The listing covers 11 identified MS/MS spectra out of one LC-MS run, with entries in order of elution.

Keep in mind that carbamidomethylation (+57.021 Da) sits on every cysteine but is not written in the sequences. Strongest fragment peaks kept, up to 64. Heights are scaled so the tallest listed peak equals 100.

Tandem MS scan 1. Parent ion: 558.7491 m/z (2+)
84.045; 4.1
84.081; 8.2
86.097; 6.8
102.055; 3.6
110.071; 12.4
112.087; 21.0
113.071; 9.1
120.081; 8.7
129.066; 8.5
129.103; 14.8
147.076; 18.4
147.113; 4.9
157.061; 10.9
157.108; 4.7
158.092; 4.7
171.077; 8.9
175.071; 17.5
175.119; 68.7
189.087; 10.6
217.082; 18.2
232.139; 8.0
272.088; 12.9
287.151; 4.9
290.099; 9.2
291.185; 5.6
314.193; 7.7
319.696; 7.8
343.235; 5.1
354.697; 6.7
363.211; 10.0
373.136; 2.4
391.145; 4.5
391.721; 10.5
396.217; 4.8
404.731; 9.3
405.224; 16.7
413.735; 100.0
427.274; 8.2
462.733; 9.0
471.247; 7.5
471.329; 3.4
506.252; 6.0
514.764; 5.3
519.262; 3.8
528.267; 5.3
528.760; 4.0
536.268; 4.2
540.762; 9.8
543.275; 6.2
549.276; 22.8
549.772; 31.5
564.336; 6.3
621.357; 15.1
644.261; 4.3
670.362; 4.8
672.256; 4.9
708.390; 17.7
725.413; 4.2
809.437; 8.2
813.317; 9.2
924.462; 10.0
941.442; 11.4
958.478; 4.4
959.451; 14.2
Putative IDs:
1. FRYECEGR (good, 90%)
Chemical formula: C47H69N15O15S; Bonds covered: 3 of 7; Precursor neutral mass: 1115.484 Da
Ion assignments: 175.119 is y1, 232.139 is y2, 813.317 is y6, 157.108 is y1-H2O, 158.092 is y1-NH3, 287.151 is b2-NH3, 84.045 is immonium E-H2O, 102.055 is immonium E, 112.087 is immonium R-NH3, 120.081 is immonium F

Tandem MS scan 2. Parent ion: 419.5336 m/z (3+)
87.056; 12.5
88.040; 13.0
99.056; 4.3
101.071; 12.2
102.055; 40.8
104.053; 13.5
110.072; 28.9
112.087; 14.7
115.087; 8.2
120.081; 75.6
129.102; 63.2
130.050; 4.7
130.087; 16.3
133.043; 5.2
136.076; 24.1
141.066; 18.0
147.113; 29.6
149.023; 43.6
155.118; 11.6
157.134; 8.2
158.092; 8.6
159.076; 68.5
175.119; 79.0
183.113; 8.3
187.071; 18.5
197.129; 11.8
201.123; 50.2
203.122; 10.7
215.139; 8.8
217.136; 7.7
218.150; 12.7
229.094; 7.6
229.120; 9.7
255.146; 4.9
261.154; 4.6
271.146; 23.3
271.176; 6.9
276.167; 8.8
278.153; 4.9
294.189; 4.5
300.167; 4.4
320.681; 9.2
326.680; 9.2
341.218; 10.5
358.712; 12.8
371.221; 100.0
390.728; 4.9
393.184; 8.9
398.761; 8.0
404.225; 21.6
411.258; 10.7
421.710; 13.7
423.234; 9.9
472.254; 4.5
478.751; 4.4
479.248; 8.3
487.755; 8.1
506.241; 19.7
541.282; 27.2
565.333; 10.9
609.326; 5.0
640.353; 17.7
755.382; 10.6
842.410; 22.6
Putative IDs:
1. DADLSDVHQTR (firm, 99%)
Chemical formula: C50H81N17O21; Bonds covered: 8 of 10; Precursor neutral mass: 1255.579 Da
Ion assignments: 175.119 is y1, 276.167 is y2, 404.225 is y3, 541.282 is y4, 271.146 is y4++, 640.353 is y5, 320.681 is y5++, 755.382 is y6, 842.410 is y7, 421.710 is y7++, 187.071 is b2, 158.092 is y1-NH3, 88.040 is a1, 159.076 is a2, 101.071 is immonium Q, 110.072 is immonium H, 112.087 is immonium R-NH3

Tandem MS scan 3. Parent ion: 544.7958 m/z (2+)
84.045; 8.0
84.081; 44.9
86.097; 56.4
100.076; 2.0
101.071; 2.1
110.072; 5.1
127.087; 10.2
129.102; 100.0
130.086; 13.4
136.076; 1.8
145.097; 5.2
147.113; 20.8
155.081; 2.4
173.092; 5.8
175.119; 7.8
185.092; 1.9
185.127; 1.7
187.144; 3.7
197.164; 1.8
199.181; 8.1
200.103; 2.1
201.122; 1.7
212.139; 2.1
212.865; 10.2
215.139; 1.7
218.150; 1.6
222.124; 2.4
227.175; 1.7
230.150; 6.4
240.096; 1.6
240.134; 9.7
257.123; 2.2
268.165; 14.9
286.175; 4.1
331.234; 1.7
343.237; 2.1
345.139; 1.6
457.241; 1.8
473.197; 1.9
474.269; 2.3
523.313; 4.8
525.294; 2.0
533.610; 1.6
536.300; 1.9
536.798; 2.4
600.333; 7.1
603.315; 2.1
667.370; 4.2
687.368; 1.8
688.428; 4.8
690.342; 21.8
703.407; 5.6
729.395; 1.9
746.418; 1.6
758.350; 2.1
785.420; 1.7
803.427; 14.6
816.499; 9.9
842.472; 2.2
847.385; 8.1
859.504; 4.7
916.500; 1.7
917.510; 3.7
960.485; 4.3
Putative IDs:
1. ATIISEQQAK (good, 90%)
Chemical formula: C46H81N13O17; Bonds covered: 7 of 9; Precursor neutral mass: 1087.577 Da
Ion assignments: 147.113 is y1, 218.150 is y2, 474.269 is y4, 603.315 is y5, 690.342 is y6, 803.427 is y7, 916.500 is y8, 173.092 is b2, 286.175 is b3, 129.102 is y1-H2O, 130.086 is y1-NH3, 201.122 is y2-NH3, 457.241 is y4-NH3, 785.420 is y7-H2O, 155.081 is b2-H2O, 268.165 is b3-H2O, 145.097 is a2, 345.139 is internal SEQ, 473.197 is internal SEQQ, 84.045 is immonium E-H2O, 84.081 is immonium K-NH3, 86.097 is immonium L/I, 101.071 is immonium Q
Likely interfering peptide: KLCSPGDALK/2 at m/z 544.79, with 331.234 is y3, 600.333 is y6, 687.368 is y7, 758.350 is b7, 960.485 is y9

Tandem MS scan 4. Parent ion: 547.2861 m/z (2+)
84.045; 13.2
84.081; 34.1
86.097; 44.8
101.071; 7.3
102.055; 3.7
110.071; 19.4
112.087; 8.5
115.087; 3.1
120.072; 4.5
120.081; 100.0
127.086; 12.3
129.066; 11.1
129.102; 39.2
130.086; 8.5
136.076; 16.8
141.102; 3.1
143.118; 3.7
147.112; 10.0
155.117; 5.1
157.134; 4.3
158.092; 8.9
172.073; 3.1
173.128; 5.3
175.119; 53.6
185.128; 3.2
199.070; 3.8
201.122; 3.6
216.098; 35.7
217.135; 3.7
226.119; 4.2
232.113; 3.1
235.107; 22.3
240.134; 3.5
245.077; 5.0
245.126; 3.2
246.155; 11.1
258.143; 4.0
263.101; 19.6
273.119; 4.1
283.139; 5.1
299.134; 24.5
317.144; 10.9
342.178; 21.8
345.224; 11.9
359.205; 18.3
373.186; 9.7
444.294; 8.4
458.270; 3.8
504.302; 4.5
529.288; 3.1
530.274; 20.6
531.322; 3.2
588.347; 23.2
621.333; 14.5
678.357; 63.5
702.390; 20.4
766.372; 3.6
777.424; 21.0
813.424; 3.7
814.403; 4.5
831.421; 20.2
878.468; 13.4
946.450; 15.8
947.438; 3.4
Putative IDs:
1. TNTVGYVPSR (firm, 99%)
Chemical formula: C47H76N14O16; Bonds covered: 7 of 9; Precursor neutral mass: 1092.558 Da
Ion assignments: 175.119 is y1, 359.205 is y3, 458.270 is y4, 621.333 is y5, 678.357 is y6, 777.424 is y7, 878.468 is y8, 216.098 is b2, 317.144 is b3, 158.092 is y1-NH3, 245.126 is y2-NH3, 342.178 is y3-NH3, 199.070 is b2-NH3, 299.134 is b3-H2O, 814.403 is b8-H2O, 240.134 is internal TVG-H2O, 258.143 is internal TVG, 112.087 is immonium R-NH3, 136.076 is immonium Y
Likely interfering peptide: FDENGSVVAR/2 at m/z 547.27, with 246.155 is y2, 263.101 is b2, 345.224 is y3, 444.294 is y4, 531.322 is y5, 588.347 is y6, 702.390 is y7

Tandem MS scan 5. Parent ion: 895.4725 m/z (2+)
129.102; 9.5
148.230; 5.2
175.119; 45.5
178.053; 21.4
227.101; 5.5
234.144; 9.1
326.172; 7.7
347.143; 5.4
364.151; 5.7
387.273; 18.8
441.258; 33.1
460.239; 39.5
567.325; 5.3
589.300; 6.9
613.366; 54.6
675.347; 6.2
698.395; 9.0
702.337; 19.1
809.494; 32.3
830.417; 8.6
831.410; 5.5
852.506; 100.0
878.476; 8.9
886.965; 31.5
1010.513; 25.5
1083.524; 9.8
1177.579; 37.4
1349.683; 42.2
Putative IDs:
1. INGRPIEHMEPEVLR (good, 90%)
Chemical formula: C77H128N24O23S; Bonds covered: 5 of 14; Precursor neutral mass: 1788.930 Da
Ion assignments: 175.119 is y1, 387.273 is y3, 613.366 is y5, 1010.513 is y8, 1349.683 is y11, 675.347 is y11++, 441.258 is b4, 1177.579 is b10, 589.300 is b10++, 702.337 is b12++, 830.417 is y14-NH3++, 886.965 is p-NH3++, 227.101 is internal EP, 326.172 is internal PEV

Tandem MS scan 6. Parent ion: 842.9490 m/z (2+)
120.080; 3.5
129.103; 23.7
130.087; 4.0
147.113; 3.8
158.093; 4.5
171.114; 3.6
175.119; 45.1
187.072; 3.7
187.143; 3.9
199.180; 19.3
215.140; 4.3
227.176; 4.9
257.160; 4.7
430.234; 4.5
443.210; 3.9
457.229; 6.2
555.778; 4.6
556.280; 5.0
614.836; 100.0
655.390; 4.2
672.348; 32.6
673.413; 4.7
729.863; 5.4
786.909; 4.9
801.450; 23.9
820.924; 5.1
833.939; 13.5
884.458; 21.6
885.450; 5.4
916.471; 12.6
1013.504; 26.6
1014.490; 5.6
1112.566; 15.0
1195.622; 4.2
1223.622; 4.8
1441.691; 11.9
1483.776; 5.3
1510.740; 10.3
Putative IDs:
1. LIDDVGRDEPITSVR (firm, 99%)
Chemical formula: C71H121N21O26; Bonds covered: 9 of 14; Precursor neutral mass: 1683.883 Da
Ion assignments: 175.119 is y1, 801.450 is y7, 916.471 is y8, 614.836 is y11++, 672.348 is y12++, 729.863 is y13++, 227.176 is b2, 457.229 is b4, 884.458 is b8, 1013.504 is b9, 555.778 is b10++, 1223.622 is b11, 158.093 is y1-NH3, 257.160 is y2-NH3, 1112.566 is y10-NH3, 1441.691 is y13-NH3, 199.180 is a2, 833.939 is p-H2O++, 187.143 is internal IT-CO, 215.140 is internal IT, 443.210 is internal IDDV, 556.280 is b10++ 13C

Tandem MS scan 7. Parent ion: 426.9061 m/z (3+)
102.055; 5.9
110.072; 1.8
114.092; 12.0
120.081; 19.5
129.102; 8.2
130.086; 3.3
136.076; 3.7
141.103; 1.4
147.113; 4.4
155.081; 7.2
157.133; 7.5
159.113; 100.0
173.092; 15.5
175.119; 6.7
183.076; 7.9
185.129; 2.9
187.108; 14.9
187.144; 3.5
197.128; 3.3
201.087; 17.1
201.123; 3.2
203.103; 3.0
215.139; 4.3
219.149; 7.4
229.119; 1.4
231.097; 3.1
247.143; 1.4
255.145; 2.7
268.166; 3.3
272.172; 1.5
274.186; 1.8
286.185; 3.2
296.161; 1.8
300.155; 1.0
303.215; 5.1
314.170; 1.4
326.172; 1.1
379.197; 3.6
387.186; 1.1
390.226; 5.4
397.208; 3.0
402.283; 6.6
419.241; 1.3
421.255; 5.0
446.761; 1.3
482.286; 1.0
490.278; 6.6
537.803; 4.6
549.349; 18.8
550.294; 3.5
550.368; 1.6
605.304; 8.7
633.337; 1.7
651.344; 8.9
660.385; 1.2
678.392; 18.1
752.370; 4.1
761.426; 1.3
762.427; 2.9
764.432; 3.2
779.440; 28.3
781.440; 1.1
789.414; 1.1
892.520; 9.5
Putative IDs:
1. SVEALTEFVRK (firm, 99%)
Chemical formula: C57H95N15O18; Bonds covered: 9 of 10; Precursor neutral mass: 1277.696 Da
Ion assignments: 147.113 is y1, 303.215 is y2, 402.283 is y3, 549.349 is y4, 678.392 is y5, 779.440 is y6, 390.226 is y6++, 892.520 is y7, 446.761 is y7++, 482.286 is y8++, 187.108 is b2, 387.186 is b4, 129.102 is y1-H2O, 130.086 is y1-NH3, 286.185 is y2-NH3, 660.385 is y5-H2O, 761.426 is y6-H2O, 762.427 is y6-NH3, 537.803 is y9-H2O++, 159.113 is a2, 157.133 is internal AL-CO, 173.092 is internal EA-CO, 183.076 is internal EA-H2O, 185.129 is internal AL, 187.144 is internal LT-CO, 197.128 is internal LT-H2O, 201.087 is internal EA, 201.123 is internal VE-CO, 203.103 is internal TE-CO, 215.139 is internal LT, 219.149 is internal FV-CO, 229.119 is internal VE, 231.097 is internal TE, 247.143 is internal FV, 296.161 is internal EAL-H2O, 300.155 is internal VEA, 314.170 is internal EAL, 102.055 is immonium E, 120.081 is immonium F

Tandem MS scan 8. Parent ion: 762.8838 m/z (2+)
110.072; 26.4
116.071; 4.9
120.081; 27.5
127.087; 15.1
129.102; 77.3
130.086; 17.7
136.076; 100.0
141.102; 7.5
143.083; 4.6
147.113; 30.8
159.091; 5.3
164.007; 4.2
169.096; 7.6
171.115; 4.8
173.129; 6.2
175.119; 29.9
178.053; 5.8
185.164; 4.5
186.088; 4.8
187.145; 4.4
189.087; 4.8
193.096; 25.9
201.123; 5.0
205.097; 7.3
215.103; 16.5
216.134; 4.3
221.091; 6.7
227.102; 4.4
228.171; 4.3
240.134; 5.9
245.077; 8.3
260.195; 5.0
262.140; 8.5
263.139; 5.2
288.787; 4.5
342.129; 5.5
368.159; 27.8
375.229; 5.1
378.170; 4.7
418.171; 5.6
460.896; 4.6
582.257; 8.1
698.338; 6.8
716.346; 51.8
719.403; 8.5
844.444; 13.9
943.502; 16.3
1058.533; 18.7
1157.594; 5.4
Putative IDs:
1. FGYVDVKPEDLDK (firm, 99%)
Chemical formula: C70H105N15O23; Bonds covered: 9 of 12; Precursor neutral mass: 1523.753 Da
Ion assignments: 147.113 is y1, 262.140 is y2, 375.229 is y3, 716.346 is y6, 844.444 is y7, 943.502 is y8, 1058.533 is y9, 1157.594 is y10, 205.097 is b2, 368.159 is b3, 582.257 is b5, 129.102 is y1-H2O, 130.086 is y1-NH3, 698.338 is y6-H2O, 193.096 is internal GY-CO, 215.103 is internal VD, 221.091 is internal GY, 227.102 is internal PE, 228.171 is internal VK, 245.077 is internal ED, 263.139 is internal YV, 342.129 is internal PED, 120.081 is immonium F, 136.076 is immonium Y

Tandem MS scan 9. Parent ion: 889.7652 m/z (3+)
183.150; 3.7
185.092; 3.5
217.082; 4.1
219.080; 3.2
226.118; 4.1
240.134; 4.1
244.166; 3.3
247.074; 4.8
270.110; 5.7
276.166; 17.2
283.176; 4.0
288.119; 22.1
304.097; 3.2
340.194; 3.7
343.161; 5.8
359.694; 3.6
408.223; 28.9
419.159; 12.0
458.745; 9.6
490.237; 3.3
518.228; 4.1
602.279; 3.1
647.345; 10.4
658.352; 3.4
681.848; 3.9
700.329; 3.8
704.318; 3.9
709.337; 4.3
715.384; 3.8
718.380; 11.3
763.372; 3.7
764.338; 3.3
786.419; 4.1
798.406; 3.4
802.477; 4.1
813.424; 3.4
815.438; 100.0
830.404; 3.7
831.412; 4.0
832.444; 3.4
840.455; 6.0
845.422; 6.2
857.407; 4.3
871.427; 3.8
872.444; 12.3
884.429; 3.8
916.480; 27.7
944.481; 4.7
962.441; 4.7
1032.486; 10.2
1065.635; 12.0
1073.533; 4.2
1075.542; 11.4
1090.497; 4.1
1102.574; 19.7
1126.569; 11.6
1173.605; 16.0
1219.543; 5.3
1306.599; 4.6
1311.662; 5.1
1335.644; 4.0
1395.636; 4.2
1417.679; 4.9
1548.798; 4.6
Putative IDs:
1. ATDMVFDGPGKFEVAWTPAGGKETR (firm, 99%)
Chemical formula: C119H179N31O37S; Bonds covered: 13 of 24; Precursor neutral mass: 2666.274 Da
Ion assignments: 276.166 is y2, 647.345 is y6, 718.380 is y7, 359.694 is y7++, 815.438 is y8, 408.223 is y8++, 916.480 is y9, 458.745 is y9++, 1102.574 is y10, 1173.605 is y11, 1548.798 is y14, 944.481 is y18++, 1075.542 is y20++, 288.119 is b3, 419.159 is b4, 518.228 is b5, 1395.636 is b13, 798.406 is y8-NH3, 270.110 is b3-H2O, 217.082 is internal TD, 219.080 is internal DM-CO, 226.118 is internal PAG, 247.074 is internal DM, 283.176 is internal PGK, 658.352 is internal PGKFEV

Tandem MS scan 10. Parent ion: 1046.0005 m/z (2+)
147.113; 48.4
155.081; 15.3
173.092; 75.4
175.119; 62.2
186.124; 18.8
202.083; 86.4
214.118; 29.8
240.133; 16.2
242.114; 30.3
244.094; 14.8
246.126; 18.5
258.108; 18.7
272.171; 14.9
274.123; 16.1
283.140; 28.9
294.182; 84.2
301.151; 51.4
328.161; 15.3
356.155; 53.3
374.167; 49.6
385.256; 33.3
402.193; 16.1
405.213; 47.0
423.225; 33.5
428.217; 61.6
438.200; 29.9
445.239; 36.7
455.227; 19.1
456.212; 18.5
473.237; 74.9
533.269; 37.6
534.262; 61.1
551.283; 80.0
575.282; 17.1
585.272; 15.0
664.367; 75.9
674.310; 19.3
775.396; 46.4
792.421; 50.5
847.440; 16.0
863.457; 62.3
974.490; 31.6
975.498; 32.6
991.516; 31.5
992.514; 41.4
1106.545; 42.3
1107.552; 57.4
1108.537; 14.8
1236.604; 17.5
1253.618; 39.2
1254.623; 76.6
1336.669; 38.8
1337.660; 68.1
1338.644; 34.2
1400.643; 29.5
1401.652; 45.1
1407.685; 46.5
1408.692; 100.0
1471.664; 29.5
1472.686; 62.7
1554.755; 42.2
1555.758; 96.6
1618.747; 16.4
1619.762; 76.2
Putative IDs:
1. ATSNVFAM[Oxidation]FDQAQIQEFK (firm, 99%)
Chemical formula: C93H139N23O30S; Bonds covered: 14 of 17; Precursor neutral mass: 2089.986 Da
Ion assignments: 147.113 is y1, 294.182 is y2, 423.225 is y3, 551.283 is y4, 664.367 is y5, 792.421 is y6, 863.457 is y7, 991.516 is y8, 1106.545 is y9, 1253.618 is y10, 1400.643 is y11, 1618.747 is y13, 173.092 is b2, 374.167 is b4, 473.237 is b5, 405.213 is y3-H2O, 533.269 is y4-H2O, 534.262 is y4-NH3, 775.396 is y6-NH3, 974.490 is y8-NH3, 1236.604 is y10-NH3, 1407.685 is y12-CH4SO, 1554.755 is y13-CH4SO, 155.081 is b2-H2O, 242.114 is b3-H2O, 356.155 is b4-H2O, 455.227 is b5-H2O, 456.212 is b5-NH3, 674.310 is b7-NH3, 445.239 is a5, 186.124 is internal NV-CO, 202.083 is internal SN, 214.118 is internal NV, 244.094 is internal DQ, 258.108 is internal QE, 283.140 is internal SNV-H2O, 301.151 is internal SNV, 328.161 is internal QAQ, 975.498 is y8-NH3 13C, 1107.552 is y9 13C, 1401.652 is y11 13C

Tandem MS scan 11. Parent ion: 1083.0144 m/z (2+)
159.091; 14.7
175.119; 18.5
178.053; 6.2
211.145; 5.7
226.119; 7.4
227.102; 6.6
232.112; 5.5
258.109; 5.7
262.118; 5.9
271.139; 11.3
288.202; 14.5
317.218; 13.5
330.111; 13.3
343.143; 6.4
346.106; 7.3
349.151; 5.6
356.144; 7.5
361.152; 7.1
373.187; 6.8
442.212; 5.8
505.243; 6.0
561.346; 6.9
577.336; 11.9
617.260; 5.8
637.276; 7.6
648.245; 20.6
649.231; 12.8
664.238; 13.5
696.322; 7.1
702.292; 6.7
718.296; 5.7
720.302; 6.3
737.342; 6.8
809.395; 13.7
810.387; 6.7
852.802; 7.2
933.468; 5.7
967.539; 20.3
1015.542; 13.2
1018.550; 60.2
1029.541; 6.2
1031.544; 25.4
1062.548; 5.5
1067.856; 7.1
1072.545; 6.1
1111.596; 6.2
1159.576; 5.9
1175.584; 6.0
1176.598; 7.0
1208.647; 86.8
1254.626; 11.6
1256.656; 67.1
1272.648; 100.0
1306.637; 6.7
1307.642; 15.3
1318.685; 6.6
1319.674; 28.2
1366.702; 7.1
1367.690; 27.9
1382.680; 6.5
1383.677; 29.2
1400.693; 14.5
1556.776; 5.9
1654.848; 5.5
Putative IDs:
1. EMSFNGVQPGSPEEVLM[Oxidation]GLK (good, 90%)
Chemical formula: C93H149N23O32S2; Bonds covered: 7 of 19; Precursor neutral mass: 2164.014 Da
Ion assignments: 317.218 is y3, 577.336 is y5, 1031.544 is y9, 1175.584 is y11, 1272.648 is y12, 1400.693 is y13, 1556.776 is y15, 967.539 is y9-CH4SO, 1111.596 is y11-CH4SO, 1208.647 is y12-CH4SO, 1254.626 is y12-H2O, 1382.680 is y13-H2O, 1383.677 is y13-NH3, 330.111 is b3-H2O, 648.245 is b6-H2O, 649.231 is b6-NH3, 271.139 is internal NGV, 349.151 is internal SFN, 356.144 is internal PEE, 1176.598 is y11 13C

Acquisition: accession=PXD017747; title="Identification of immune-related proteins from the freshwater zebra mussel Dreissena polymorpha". The origin of the sample is Dreissena polymorpha. Hemolymph centrifuged into hemocytes (Tri-reagent extraction) and plasma (acetone precipitation); short SDS-PAGE migration, single band, trypsin digestion; nanoLC C18 90 min gradient, Q Exactive HF data-dependent Top20, spectral counting. Digest: trypsin. The mass spectrometer was Q Exactive HF.